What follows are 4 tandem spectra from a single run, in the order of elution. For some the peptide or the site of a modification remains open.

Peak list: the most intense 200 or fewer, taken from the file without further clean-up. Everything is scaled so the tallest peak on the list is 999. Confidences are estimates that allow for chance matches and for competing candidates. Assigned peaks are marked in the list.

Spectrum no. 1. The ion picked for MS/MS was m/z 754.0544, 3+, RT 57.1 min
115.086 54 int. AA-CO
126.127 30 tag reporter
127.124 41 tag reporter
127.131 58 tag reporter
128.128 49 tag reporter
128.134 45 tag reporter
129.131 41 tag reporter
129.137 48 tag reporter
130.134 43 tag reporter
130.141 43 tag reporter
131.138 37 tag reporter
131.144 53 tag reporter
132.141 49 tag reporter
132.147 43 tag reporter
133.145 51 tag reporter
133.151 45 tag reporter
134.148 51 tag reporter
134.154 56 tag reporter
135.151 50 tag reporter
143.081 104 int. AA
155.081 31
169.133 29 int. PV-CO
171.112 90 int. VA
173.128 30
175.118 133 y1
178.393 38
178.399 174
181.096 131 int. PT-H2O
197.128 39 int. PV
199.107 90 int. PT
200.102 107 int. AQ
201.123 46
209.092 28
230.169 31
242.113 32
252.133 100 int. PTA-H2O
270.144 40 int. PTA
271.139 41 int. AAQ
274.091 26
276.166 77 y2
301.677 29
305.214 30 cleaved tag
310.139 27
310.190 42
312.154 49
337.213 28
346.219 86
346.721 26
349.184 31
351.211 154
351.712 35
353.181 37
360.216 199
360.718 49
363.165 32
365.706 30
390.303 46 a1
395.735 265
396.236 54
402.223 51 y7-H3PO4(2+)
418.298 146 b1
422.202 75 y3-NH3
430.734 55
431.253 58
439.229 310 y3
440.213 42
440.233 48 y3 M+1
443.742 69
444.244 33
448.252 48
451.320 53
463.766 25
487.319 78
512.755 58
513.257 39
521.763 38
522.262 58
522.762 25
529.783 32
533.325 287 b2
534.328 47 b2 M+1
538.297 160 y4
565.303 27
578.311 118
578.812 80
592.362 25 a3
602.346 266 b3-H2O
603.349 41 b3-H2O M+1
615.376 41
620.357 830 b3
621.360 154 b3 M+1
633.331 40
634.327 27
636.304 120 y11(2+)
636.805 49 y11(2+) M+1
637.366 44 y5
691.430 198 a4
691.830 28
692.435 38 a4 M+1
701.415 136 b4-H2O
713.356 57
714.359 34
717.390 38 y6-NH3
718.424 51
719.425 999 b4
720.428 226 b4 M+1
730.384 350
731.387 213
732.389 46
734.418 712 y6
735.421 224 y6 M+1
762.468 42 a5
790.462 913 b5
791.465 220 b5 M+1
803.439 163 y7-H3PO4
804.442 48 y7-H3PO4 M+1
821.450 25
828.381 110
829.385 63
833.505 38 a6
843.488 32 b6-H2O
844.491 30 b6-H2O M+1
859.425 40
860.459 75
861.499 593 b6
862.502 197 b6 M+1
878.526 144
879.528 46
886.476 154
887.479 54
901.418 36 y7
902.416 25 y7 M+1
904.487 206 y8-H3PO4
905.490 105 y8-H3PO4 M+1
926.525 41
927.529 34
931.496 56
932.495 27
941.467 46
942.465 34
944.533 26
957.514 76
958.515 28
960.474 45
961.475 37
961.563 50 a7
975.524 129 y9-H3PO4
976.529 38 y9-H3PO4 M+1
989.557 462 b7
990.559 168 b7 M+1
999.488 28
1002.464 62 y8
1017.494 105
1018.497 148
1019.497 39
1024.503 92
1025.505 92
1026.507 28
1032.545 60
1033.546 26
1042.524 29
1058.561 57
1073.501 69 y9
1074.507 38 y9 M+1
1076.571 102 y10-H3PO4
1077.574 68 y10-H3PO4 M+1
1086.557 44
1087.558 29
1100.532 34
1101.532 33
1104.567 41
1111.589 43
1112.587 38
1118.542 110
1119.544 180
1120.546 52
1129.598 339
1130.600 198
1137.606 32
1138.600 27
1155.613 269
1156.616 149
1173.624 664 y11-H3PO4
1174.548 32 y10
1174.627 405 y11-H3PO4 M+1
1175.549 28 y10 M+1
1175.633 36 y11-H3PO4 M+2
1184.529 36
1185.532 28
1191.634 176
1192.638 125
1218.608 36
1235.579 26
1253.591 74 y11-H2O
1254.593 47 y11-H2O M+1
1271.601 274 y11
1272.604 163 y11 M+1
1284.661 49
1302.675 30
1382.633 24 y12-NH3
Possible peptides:
1. (+304.21)-IDSVAAQPTATS(+79.97)PVVYTR, 99%
Bonds covered: 17 of 17; Organism: Homo sapiens

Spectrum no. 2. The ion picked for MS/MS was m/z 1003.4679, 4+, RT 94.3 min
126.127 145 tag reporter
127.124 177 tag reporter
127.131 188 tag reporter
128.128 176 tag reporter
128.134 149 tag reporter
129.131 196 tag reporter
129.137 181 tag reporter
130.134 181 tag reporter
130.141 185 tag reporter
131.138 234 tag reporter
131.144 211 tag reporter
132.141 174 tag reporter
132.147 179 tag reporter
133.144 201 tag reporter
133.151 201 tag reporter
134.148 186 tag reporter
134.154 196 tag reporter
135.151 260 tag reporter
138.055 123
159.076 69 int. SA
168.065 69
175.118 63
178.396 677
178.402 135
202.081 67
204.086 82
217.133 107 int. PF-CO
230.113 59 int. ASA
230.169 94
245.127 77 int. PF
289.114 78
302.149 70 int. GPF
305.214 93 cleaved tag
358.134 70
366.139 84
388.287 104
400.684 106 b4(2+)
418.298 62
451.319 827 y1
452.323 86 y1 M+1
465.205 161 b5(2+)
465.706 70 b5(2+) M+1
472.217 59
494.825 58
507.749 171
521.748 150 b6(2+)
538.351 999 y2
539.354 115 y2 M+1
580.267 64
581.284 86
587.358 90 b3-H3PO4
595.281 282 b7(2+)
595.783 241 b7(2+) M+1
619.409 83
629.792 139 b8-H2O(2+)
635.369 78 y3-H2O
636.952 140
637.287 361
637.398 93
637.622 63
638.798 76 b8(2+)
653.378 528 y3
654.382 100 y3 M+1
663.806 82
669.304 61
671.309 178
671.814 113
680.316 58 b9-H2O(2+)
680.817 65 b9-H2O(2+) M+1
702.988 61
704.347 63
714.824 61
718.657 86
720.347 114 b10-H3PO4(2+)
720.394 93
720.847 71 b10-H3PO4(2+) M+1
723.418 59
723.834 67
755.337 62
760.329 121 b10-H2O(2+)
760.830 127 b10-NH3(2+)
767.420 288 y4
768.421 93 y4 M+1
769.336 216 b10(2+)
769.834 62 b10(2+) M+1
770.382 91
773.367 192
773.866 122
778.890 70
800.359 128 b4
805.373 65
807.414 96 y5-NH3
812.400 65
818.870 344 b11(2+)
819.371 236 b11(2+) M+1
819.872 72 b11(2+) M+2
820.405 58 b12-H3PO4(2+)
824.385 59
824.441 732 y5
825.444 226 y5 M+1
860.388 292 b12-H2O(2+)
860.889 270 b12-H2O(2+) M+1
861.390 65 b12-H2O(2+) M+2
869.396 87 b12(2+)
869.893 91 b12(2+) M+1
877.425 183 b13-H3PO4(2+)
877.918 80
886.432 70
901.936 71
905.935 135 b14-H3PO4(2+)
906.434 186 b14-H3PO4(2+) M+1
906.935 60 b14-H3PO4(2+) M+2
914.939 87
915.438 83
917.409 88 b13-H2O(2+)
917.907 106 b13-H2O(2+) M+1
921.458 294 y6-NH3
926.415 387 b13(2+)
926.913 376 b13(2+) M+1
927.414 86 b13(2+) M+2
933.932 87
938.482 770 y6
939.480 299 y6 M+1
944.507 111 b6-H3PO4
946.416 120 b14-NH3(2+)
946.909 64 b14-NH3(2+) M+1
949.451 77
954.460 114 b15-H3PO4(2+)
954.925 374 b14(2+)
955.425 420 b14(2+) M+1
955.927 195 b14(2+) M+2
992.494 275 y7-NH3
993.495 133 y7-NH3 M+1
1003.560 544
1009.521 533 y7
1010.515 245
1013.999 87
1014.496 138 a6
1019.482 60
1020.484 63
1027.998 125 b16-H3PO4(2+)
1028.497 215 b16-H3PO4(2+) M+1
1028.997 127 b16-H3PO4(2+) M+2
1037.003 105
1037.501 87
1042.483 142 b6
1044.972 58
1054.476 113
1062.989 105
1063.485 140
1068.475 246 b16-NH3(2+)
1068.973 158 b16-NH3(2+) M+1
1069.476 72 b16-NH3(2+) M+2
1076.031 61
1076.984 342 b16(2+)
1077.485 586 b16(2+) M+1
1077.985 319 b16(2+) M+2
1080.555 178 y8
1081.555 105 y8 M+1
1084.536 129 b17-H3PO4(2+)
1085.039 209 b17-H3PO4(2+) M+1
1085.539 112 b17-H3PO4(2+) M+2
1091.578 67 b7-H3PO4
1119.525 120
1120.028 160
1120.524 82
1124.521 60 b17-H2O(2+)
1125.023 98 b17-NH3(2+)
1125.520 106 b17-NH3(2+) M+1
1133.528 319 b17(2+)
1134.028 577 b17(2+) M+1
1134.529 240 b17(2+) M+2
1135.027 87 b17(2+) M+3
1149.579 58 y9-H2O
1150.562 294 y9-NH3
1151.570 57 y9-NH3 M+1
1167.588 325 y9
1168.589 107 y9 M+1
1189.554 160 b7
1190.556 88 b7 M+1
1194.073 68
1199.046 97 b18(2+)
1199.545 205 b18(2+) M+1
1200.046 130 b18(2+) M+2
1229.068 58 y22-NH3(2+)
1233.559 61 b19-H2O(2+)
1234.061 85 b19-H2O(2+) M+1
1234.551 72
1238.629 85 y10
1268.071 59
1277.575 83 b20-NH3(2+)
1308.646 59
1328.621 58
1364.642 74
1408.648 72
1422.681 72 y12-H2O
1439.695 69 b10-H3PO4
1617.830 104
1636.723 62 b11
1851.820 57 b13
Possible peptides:
1. (+304.21)-RGS(+79.97)DELFSTC(+57.02)VTNGPFIMSSN(+0.98)SASAANGNDSK(+304.21), 75%
2. (+304.21)-RGS(+79.97)DELFSTC(+57.02)VTNGPFIMSSNSASAANGNDSK(+304.21) via the M+1 peak, 15%
The 1 Da shift has two readings: isotope or deamidation.
Organism: Homo sapiens

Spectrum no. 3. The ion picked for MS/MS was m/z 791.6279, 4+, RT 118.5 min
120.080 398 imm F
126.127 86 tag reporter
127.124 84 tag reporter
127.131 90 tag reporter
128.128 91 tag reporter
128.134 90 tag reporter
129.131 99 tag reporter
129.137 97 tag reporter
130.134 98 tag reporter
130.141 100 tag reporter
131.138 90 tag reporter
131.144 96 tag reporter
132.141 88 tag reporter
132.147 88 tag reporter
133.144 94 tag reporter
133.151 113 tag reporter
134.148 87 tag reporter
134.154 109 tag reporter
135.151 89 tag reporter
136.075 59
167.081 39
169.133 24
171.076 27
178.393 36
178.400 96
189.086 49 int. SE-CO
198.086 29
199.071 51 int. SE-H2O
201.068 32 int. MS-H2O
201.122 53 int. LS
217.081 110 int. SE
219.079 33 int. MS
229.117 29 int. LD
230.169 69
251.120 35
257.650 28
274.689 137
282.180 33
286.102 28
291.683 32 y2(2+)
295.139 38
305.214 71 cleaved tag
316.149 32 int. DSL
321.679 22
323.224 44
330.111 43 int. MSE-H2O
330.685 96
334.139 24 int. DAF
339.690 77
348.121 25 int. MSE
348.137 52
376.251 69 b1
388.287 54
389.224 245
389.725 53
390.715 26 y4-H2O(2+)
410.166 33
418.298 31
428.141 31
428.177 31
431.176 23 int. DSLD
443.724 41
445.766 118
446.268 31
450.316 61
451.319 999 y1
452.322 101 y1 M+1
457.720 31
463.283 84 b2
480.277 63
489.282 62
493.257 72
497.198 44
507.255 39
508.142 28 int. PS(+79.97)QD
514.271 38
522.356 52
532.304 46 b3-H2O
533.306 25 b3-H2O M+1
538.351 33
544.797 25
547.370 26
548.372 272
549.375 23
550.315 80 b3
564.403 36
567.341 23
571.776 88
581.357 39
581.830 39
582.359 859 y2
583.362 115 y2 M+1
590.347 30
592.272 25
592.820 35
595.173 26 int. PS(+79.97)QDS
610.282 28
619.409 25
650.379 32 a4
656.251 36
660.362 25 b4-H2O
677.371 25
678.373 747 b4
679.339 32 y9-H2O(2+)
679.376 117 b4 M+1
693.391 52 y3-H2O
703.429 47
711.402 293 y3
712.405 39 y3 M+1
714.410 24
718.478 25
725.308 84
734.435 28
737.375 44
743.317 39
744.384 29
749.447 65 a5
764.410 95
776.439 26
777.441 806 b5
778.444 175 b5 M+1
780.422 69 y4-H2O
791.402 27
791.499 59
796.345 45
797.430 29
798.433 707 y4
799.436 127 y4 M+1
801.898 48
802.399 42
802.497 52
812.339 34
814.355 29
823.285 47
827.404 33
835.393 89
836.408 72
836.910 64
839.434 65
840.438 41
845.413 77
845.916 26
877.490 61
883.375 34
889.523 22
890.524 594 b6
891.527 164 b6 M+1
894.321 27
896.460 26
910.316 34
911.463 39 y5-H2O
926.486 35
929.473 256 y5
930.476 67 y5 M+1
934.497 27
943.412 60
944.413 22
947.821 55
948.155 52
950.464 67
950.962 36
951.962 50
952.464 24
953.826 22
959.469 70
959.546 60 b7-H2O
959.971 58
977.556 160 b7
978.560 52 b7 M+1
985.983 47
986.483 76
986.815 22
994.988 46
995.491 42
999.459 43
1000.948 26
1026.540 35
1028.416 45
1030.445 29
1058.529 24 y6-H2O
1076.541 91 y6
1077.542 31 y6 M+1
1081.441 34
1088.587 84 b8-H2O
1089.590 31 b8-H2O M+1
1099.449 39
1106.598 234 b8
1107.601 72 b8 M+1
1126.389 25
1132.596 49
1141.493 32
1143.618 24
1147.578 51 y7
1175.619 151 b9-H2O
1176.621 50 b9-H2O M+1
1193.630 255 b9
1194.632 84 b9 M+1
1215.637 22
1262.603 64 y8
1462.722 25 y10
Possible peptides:
1. (+304.21)-ASSQVLSESPS(+79.97)QDSLDAFMSEMK(+304.21) via the M+1 peak, 75%
2. (+304.21)-ASSQVLSESPSQDS(+79.97)LDAFMSEMK(+304.21) via the M+1 peak, 10%
3. (+304.21)-ASSQVLSES(+79.97)PSQDSLDAFMSEMK(+304.21) via the M+1 peak, 10%
Same sequence; the site is what is uncertain.
Organism: Homo sapiens

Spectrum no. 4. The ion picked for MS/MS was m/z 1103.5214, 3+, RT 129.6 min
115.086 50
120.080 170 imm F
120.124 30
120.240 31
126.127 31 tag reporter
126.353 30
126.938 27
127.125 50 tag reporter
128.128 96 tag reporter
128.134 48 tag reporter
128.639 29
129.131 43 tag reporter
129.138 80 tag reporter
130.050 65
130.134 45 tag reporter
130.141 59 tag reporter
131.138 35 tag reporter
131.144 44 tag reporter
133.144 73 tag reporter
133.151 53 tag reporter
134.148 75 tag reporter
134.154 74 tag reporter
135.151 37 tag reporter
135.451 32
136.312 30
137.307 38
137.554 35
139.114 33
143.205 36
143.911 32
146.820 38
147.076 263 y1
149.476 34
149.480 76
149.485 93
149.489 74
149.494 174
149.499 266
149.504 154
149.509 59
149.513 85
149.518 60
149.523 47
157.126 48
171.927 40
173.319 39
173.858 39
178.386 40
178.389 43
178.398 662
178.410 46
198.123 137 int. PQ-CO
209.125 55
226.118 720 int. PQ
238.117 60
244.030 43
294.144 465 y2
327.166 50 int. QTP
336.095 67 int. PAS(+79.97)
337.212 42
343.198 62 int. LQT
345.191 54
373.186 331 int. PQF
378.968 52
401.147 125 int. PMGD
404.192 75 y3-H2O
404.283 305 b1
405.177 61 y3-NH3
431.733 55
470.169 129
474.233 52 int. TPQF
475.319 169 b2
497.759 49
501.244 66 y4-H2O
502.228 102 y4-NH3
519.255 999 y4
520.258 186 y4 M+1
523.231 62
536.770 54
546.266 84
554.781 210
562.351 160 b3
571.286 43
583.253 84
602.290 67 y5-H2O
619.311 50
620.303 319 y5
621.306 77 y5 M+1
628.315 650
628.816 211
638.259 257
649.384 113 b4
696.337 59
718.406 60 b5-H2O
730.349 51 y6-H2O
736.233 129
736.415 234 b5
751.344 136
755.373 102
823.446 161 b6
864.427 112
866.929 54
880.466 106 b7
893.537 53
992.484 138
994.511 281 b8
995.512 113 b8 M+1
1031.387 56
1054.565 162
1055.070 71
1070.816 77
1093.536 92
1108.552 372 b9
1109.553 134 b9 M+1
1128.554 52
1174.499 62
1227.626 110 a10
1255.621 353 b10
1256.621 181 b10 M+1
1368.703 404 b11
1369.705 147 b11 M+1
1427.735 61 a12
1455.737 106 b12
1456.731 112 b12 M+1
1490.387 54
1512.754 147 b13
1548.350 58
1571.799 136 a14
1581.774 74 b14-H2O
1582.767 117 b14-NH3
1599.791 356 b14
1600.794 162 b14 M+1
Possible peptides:
1. (+304.21)-VASSSSGNNFLSGSPAS(+79.97)PMGDILQTPQFQ, 95%
Bonds covered: 18 of 28; Organism: Homo sapiens

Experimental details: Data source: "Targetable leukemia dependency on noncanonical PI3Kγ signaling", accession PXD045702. The sample comes from Homo sapiens. The sample: extract: phosphopeptide enrichment (Fe-NTA). enzyme=trypsin. Precursors were fragmented using HCD; instrument: Orbitrap Fusion Lumos.